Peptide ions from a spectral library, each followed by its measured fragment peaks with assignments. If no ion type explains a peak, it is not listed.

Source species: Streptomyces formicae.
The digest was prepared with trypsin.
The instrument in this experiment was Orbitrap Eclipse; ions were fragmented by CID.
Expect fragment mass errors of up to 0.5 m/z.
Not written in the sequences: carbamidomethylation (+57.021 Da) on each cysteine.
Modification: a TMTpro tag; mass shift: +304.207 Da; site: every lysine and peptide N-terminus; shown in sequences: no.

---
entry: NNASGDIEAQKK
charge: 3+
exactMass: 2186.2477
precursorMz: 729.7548
x: [419.20, 451.31, 506.32, 533.32, 541.81, 604.27, 606.39, 662.90, 792.40, 827.94, 863.45, 864.31, 868.98, 883.58, 884.97, 976.43, 1082.65, 1105.52, 1106.48, 1176.54, 1211.69, 1304.61]
RelativeIntensity: [11, 44, 20, 9, 63, 12, 11, 100, 22, 12, 84, 22, 57, 16, 14, 15, 12, 37, 9, 10, 9, 14]
ann: ["b1", "y1", "y3++", "b2", "y4++", "b3", "y5++", "y6++", "y9++", "y10++", "b6", "b6 13C", "b11++", "y2", "y11++", "b7", "y4", "b8", "b8 13C", "b9", "y5", "b10"]
Reliability: 99%

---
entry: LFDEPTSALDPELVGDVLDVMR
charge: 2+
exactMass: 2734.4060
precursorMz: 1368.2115
x: [405.33, 418.25, 680.35, 681.38, 732.39, 733.30, 781.39, 809.46, 810.50, 904.42, 905.37, 1003.46, 1004.40, 1007.43, 1116.51, 1147.64, 1165.46, 1278.70, 1279.50, 1325.69, 1342.65, 1393.67, 1457.63, 1641.75, 1642.84, 1733.00, 1831.86, 1926.92]
RelativeIntensity: [4, 4, 23, 8, 10, 5, 2, 14, 9, 7, 4, 3, 2, 3, 6, 2, 3, 10, 6, 4, 100, 46, 8, 3, 4, 3, 5, 5]
ann: ["y3", "b1", "b3", "b3 13C", "y6", "y6 13C", "a4", "b4", "b4 13C", "y8", "y8 13C", "y9", "y9 13C", "b6", "y10", "b8-H2O", "b8", "b9", "b9 13C", "y12-NH3", "y12", "b10", "y13", "y15", "y15 13C", "b13", "b14", "y18"]
Reliability: 99%

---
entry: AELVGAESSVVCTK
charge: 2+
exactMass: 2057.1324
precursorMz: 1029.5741
x: [376.22, 451.37, 505.26, 552.43, 590.34, 618.36, 619.34, 689.47, 712.44, 713.35, 717.48, 718.37, 774.45, 811.47, 812.34, 845.51, 910.46, 974.48, 997.58, 1061.59, 1084.58, 1085.60, 1130.59, 1148.60, 1213.60, 1214.61, 1229.66, 1247.58, 1248.62, 1284.66, 1285.61, 1323.68, 1341.69, 1342.62, 1346.75, 1347.74, 1440.74, 1441.75, 1506.73, 1553.83, 1554.76, 1589.82, 1607.76, 1682.80]
RelativeIntensity: [8, 15, 27, 13, 6, 47, 5, 6, 51, 5, 58, 8, 15, 39, 5, 18, 9, 34, 19, 15, 42, 7, 10, 12, 26, 6, 31, 13, 6, 14, 3, 7, 100, 21, 57, 12, 39, 7, 12, 19, 6, 3, 11, 19]
ann: ["b1", "y1", "b2", "y2", "a3", "b3", "b3 13C", "a4", "y3", "y3 13C", "b4", "b4 13C", "b5", "y4", "y4 13C", "b6", "y5", "b7", "y6", "b8", "y7", "y7 13C", "b9-H2O", "b9", "y8", "y8 13C", "b10-H2O", "b10", "b10 13C", "y9", "y9 13C", "y10-H2O", "y10", "y10 13C", "b11", "b11 13C", "y11", "y11 13C", "b12", "y12", "y12 13C", "b13-H2O", "b13", "y13"]
Reliability: 99%